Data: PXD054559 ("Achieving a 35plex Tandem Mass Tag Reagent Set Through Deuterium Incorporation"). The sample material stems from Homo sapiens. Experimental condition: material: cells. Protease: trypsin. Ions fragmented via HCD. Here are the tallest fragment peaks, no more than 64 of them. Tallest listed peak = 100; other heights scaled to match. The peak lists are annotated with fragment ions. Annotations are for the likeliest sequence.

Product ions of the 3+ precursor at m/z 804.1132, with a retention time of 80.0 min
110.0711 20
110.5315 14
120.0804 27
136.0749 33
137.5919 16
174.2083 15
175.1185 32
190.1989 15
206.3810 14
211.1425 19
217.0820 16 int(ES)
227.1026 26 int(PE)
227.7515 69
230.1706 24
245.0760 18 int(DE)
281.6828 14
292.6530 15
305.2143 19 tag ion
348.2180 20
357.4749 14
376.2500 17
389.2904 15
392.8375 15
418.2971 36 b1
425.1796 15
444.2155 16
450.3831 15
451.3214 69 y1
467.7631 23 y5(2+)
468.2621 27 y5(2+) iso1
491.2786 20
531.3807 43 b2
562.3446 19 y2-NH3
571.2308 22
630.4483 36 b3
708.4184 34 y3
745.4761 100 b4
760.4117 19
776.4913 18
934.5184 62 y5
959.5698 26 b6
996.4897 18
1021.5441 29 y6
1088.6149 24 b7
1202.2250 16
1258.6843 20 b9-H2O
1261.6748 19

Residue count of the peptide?
Residues: 16.

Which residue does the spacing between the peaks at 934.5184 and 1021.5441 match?
The difference is 87.0257, which corresponds to serine (S), residue mass 87.0320.

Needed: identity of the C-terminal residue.
That is lysine (K).

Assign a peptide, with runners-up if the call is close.
[TMTpro]-LLVDVDESTLSPEEQK[TMTpro]
How sure: very high

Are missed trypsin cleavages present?
Missed sites: 0.